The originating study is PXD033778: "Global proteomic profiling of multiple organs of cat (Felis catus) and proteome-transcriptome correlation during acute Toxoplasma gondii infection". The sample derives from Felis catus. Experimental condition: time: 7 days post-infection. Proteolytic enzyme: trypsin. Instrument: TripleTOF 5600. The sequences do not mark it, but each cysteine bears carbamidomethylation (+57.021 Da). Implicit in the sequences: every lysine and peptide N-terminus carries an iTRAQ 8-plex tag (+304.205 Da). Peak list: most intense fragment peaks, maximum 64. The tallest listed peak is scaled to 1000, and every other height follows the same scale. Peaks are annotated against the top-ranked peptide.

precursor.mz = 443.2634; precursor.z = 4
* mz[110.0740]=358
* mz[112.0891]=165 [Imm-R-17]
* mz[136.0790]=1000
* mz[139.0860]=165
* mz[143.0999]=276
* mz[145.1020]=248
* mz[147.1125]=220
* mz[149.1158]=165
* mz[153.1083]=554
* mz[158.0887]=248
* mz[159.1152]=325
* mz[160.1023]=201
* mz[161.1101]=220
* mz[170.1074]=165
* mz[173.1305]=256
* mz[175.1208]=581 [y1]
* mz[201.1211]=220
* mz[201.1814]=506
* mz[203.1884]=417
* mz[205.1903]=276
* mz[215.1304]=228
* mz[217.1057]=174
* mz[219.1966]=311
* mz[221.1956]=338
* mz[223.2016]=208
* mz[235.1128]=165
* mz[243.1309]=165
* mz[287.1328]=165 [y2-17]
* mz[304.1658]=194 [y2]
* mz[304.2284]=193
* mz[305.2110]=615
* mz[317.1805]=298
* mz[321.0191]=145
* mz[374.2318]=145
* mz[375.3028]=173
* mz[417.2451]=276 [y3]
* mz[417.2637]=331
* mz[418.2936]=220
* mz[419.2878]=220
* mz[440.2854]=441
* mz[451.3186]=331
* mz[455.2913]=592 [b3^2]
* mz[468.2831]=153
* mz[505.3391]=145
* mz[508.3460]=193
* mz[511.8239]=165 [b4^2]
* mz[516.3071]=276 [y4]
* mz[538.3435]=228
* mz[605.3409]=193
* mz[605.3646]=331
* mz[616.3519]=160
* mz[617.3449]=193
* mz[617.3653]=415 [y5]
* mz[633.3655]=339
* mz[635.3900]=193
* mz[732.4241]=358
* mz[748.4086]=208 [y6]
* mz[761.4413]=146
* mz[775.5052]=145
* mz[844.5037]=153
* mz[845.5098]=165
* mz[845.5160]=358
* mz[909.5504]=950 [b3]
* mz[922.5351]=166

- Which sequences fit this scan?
  1) KGDIMTVLER (confident, 99%)